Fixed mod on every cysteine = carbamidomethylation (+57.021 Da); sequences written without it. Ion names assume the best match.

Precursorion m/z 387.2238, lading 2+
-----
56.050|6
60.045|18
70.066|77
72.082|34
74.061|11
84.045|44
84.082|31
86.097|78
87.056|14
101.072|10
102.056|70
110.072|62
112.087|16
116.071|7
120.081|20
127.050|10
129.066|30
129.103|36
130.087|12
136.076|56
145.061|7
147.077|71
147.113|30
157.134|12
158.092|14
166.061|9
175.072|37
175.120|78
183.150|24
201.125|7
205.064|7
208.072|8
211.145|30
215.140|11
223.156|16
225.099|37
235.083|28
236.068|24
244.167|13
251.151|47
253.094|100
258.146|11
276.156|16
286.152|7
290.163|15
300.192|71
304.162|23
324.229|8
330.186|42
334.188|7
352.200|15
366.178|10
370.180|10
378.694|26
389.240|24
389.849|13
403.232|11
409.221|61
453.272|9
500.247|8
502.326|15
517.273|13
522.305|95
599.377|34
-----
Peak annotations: y1 +K (147.113), y2 +E (276.156), y3 +I (389.240), y4 +L (502.326), y5 +P (599.377), y5^2 (300.192), b2 +SS (175.072), y1-H2O (129.103), y1-NH3 (130.087), y2-H2O (258.146), a1 (60.045), a2 (147.077), int PLI (324.229), int PLIE (453.272), imm P (70.066), imm E-H2O (84.045), imm K-NH3 (84.082), imm L/I (86.097), imm E (102.056)
Top hit: SSPLIEK
Estimated probability: 98%
Chemical formula: C34H60N8O12
Error: -0.0 ppm
Share of listed intensity explained: 38%
Residues whose order the peaks leave open: none

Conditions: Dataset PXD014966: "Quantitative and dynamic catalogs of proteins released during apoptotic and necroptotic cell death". The biological source of the sample is Homo sapiens. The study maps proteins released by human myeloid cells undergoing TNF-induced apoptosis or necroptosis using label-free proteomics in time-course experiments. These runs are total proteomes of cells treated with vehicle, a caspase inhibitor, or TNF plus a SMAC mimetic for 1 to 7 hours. The sample: time: 3 h; method: label-free. Digestion: trypsin. The technique used to fragment the peptides was HCD.